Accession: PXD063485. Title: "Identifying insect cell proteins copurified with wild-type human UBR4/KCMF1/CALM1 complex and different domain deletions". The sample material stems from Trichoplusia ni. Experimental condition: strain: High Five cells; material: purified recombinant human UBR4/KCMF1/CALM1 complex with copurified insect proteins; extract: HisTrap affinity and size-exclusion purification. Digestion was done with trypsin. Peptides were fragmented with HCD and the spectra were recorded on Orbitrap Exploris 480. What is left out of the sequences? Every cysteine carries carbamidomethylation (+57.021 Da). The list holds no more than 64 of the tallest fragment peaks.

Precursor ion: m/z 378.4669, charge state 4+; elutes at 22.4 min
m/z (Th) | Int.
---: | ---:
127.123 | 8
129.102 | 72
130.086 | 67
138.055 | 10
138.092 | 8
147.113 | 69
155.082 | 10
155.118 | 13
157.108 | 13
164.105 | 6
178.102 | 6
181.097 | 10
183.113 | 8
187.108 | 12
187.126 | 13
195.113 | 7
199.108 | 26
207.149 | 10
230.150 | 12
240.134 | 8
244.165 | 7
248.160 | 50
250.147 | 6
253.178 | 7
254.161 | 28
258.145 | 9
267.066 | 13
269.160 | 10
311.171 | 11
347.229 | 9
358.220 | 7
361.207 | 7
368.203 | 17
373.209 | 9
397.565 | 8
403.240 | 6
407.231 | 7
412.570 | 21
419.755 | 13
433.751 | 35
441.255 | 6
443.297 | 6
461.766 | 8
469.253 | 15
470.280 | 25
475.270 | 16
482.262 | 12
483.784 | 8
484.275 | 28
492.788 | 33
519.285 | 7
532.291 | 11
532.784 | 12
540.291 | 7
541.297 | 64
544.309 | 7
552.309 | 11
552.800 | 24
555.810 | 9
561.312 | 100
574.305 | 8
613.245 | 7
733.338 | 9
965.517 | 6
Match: RPNTIRAGTNT[Dehydrated]VTK [70%]; RPNTIRAGT[Dehydrated]NTVTK [20%]
Marked peaks, taking the likeliest candidate: 129.10 y1-H2O+; 147.11 y1+; 130.09 y1-NH3+; 541.30 b10++; 248.16 y2+; 433.75 b8++; 484.28 b9++; 254.16 b2+; 368.20 b3+; 475.27 b9-H2O++; 469.25 b4+; 155.12 int T[Dehydrated]V-CO; 230.15 y2-H2O+; 532.78 b10-NH3++; 532.29 b10-H2O++; 347.23 y3+; 183.11 int T[Dehydrated]V; 574.31 b11-NH3++; 361.21 b6-NH3++; 544.31 y5+; 441.26 a4+